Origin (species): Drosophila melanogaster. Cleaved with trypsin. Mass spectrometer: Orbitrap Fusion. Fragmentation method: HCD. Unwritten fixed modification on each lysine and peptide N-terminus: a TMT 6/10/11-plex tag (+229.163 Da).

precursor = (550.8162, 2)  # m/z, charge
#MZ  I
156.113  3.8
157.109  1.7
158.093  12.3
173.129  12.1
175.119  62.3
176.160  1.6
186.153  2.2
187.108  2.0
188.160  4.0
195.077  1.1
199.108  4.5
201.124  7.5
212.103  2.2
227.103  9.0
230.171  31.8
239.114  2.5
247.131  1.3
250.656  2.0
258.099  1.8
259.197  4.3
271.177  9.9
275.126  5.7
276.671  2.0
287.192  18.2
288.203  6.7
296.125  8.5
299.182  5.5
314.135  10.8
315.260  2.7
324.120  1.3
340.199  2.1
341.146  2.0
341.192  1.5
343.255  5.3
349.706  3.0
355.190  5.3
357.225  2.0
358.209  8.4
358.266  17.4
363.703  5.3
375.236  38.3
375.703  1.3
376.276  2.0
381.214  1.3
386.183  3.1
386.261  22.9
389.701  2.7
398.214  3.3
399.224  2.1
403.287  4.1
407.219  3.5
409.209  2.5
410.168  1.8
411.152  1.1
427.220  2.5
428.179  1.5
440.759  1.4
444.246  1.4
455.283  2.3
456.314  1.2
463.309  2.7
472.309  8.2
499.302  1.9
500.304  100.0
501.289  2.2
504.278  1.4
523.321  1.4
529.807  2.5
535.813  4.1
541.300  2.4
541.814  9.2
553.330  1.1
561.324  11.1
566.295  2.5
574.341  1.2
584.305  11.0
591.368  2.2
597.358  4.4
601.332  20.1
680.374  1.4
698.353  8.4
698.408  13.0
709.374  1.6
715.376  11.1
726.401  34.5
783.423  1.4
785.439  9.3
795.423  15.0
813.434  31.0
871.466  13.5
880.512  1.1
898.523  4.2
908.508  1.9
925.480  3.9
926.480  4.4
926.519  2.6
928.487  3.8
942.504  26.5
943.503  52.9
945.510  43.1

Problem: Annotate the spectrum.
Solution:
* 175.119 = y1 +R
* 288.203 = y2 +I
* 375.236 = y3 +S
* 504.278 = y4 +E
* 601.332 = y5 +P
* 715.376 = y6 +N
* 287.192 = b1 +G
* 386.261 = b2 +V
* 500.304 = b3 +N
* 597.358 = b4 +P
* 726.401 = b5 +E
* 813.434 = b6 +S
* 926.519 = b7 +I
* 157.109 = y1-18
* 158.093 = y1-17
* 271.177 = y2-17
* 357.225 = y3-18
* 358.209 = y3-17
* 584.305 = y5-17
* 698.353 = y6-17
* 709.374 = b5-17
* 795.423 = b6-18
* 908.508 = b7-18
* 259.197 = a1
* 358.266 = a2
* 472.309 = a3
* 698.408 = a5
* 785.439 = a6
* 898.523 = a7
* 541.814 = precursor-18^2
* 173.129 = internal SI-28
* 199.108 = internal PE-28
* 201.124 = internal SI
* 212.103 = internal NP
* 227.103 = internal PE
* 296.125 = internal PES-18
* 314.135 = internal PES
* 341.146 = internal NPE
* 427.220 = internal PESI
* 428.179 = internal NPES
* 230.171 = tag ion

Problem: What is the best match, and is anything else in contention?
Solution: GVNPESIR (almost certain)